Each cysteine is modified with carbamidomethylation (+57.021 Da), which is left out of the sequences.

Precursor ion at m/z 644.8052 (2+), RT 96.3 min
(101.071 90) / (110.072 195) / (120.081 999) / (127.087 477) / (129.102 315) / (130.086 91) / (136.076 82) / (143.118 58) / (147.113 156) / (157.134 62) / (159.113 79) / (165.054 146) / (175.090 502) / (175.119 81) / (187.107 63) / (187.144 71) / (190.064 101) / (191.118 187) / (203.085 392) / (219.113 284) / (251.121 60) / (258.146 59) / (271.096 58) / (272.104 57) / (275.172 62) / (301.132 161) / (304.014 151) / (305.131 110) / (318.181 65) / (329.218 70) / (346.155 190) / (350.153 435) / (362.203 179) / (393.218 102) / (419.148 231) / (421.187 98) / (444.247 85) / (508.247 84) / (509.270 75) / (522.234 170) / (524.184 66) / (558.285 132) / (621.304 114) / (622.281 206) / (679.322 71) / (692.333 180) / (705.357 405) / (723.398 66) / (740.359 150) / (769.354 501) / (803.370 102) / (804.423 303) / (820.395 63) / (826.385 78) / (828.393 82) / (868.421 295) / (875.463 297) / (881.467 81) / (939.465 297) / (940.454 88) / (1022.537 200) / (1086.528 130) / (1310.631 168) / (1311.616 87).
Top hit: AMFAVFNDM[Oxidation]VK
Certainty: almost certain, 99%
Not ruled out: none found
Modifications: oxidation on M9 | Theoretical neutral mass: 1287.5992 Da | Precursor mass error: -2.6 ppm | Matched intensity: 54% | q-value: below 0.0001 | Observed mass: 1287.596 Da | Residues the ladder does not order: A1-M2, M9-V10
Interpreted peaks:
m/z 120.081: imm F
m/z 129.102: y1-H2O
m/z 130.086: y1-NH3
m/z 147.113: y1
m/z 175.090: a2
m/z 203.085: b2
m/z 318.181: internal-FAV
m/z 329.218: y3-CH4SO
m/z 350.153: b3
m/z 393.218: y3
m/z 421.187: b4
m/z 444.247: y4-CH4SO
m/z 508.247: y4
m/z 524.184: internal-FNDM[Oxidation]
m/z 558.285: y5-CH4SO
m/z 622.281: y5
m/z 705.357: y6-CH4SO
m/z 769.354: y6
m/z 804.423: y7-CH4SO
m/z 868.421: y7
m/z 875.463: y8-CH4SO
m/z 939.465: y8
m/z 1086.528: y9

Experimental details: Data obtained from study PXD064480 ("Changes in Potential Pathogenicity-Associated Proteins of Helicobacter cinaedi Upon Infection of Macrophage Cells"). The sample under study is from Helicobacter cinaedi CCUG 18818 = ATCC BAA-847. The sample: strain: ATCC BAA-847. Digestion enzyme: trypsin. Mass spectrometer: Q Exactive HF.